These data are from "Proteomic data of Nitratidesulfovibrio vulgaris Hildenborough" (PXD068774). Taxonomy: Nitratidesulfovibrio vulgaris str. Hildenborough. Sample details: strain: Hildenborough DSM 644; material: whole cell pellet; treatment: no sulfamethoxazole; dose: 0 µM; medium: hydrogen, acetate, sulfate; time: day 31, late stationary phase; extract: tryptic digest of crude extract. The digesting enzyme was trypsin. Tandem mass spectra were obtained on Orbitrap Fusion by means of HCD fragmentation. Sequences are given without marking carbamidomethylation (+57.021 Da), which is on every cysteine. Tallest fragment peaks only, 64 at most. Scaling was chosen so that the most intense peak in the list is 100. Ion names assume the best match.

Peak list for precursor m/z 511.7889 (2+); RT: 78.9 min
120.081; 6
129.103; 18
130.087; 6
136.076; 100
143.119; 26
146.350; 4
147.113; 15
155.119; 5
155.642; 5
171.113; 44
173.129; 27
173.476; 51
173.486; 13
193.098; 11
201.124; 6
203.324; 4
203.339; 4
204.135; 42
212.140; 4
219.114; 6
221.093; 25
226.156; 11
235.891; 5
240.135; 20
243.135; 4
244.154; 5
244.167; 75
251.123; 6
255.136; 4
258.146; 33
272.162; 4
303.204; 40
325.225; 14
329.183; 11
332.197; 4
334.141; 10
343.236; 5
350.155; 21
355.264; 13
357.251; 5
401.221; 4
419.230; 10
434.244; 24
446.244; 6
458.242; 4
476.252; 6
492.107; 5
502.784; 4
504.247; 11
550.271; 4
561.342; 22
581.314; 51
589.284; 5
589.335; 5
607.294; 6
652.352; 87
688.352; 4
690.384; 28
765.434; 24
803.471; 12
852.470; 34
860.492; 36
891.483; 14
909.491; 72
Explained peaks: y1 +K = 147.113, y2 +G = 204.135, y3 +V = 303.204, y4 +M = 434.244, y5 +F = 581.314, y6 +A = 652.352, y7 +L = 765.434, y8 +S = 852.470, y9 +G = 909.491, b2 +LG = 171.113, b3 +S = 258.146, b6 +LAF = 589.335, y1-18 = 129.103, y1-17 = 130.087, y9-18 = 891.483, y9-18(2+) = 446.244, b3-18 = 240.135, a2 = 143.119, parent-18(2+) = 502.784, int. SL-28 = 173.129, int. SL = 201.124, int. AF = 219.114, int. SLA = 272.162, int. GSLA = 329.183, int. LAF = 332.197, int. AFM = 350.155, int. SLAF = 419.230, immonium F = 120.081
Potential peptides:
1. LGSLAFMVGK (very strong, 99%)
Mods: none
Formula: C47H79N11O12S
Calculated monoisotopic mass: 1021.5630 Da
Precursor error: +0.2 ppm
Matched intensity: 55%
Backbone bonds with an ion: 9 of 9
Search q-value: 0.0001
From protein: Elongation factor G (DVU_0881, Q72DP8)
Position in protein: 342-351
Probably mixed in: YGLEGFIPK, charge 2, m/z 512.28; its peaks: b2 = 221.093, y2 = 244.167, y3 = 357.251, y5 = 561.342, y6 = 690.384, y7 = 803.471, y8 = 860.492